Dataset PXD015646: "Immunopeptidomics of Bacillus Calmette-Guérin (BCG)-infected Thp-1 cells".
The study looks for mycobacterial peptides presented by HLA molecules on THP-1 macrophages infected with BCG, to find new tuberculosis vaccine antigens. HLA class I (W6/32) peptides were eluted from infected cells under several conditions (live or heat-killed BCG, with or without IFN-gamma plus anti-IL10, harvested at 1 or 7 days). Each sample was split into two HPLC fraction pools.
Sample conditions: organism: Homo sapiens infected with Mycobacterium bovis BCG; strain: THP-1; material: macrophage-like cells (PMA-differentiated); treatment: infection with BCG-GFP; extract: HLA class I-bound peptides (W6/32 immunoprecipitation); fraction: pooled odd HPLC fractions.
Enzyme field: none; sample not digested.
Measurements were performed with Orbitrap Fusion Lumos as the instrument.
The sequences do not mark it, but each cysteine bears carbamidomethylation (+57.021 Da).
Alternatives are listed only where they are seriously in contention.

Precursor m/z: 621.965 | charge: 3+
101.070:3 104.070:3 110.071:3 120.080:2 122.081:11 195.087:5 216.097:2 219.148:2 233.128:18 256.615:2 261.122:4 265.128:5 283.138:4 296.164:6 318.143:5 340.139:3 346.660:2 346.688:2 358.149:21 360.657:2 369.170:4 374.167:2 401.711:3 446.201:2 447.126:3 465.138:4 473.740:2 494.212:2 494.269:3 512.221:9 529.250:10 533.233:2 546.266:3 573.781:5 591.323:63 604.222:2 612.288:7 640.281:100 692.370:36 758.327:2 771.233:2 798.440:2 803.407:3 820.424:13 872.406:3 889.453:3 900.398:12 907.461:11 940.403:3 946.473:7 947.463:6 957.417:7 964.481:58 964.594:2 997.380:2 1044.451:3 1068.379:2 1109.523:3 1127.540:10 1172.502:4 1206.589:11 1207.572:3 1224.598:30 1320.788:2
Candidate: AGSAPVEMDVSAGFDVAQL
Reliability: 90%
PTMs: none | Calculated monoisotopic mass: 1862.8720 Da | Share of listed intensity explained: 16% | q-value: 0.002 | Measured neutral mass: 1862.873 Da
Assignments:
692.370: y6
820.424: y8
907.461: y9
612.288: b7
957.417: b10
1172.502: b13
1044.451: b11
803.407: y8-17
889.453: y9-18
101.070: a2
216.097: b3
120.080: imm F